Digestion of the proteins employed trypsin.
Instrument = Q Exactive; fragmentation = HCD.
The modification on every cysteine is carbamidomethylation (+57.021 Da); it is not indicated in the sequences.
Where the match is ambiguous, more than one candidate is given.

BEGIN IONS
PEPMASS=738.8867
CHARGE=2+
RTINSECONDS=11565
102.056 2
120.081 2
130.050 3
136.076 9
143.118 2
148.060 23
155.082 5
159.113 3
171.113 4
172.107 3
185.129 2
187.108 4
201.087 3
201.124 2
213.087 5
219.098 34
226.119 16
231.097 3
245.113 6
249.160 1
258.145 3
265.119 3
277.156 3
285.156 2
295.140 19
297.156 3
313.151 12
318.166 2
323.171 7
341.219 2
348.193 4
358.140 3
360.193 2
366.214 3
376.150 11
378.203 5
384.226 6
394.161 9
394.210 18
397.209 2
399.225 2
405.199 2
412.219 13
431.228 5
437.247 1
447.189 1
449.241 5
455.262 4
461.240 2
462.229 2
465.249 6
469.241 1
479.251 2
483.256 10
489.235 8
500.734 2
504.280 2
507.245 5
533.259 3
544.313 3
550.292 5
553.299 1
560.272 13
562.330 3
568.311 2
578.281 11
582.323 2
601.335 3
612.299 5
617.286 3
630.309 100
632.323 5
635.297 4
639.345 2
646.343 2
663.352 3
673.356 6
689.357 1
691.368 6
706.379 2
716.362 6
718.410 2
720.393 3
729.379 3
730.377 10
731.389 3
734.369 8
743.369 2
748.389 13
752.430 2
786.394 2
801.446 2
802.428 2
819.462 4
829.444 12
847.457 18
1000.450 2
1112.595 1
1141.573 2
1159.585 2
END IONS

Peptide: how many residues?
The peptide has 15 residues.

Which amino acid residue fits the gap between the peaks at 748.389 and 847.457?
Difference 99.068, in line with valine (V) (residue mass 99.068).

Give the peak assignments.
148.060 -> y1 | 219.098 -> y2 | 318.166 -> y3 | 405.199 -> y4 | 533.259 -> y6 | 630.309 -> y7 | 729.379 -> y8 | 786.394 -> y9 | 231.097 -> b2 | 394.161 -> b3 | 507.245 -> b4 | 578.281 -> b5 | 691.368 -> b6 | 748.389 -> b7 | 847.457 -> b8 | 130.050 -> y1-H2O | 201.087 -> y2-H2O | 612.299 -> y7-H2O | 213.087 -> b2-H2O | 376.150 -> b3-H2O | 489.235 -> b4-H2O | 560.272 -> b5-H2O | 673.356 -> b6-H2O | 829.444 -> b8-H2O | 102.056 -> a1 | 479.251 -> a4 | 720.393 -> a7 | 819.462 -> a8 | 730.377 -> parent-NH3(2+) | 143.118 -> int. LG-CO | 155.082 -> int. PG | 159.113 -> int. SV-CO | 171.113 -> int. LG | 185.129 -> int. LA | 187.108 -> int. SV | 226.119 -> int. PGA | 249.160 -> int. YL-CO | 258.145 -> int. ASV | 265.119 -> int. TY | 277.156 -> int. YL | 313.151 -> int. PGAS | 341.219 -> int. ALGV | 348.193 -> int. YLA | 360.193 -> int. TYL-H2O | 378.203 -> int. TYL | 412.219 -> int. PGASV | 449.241 -> int. TYLA | 483.256 -> int. PGASVA | 136.076 -> immonium Y

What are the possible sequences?
ETYLALGVPGASVAE
Estimated confidence: 0.99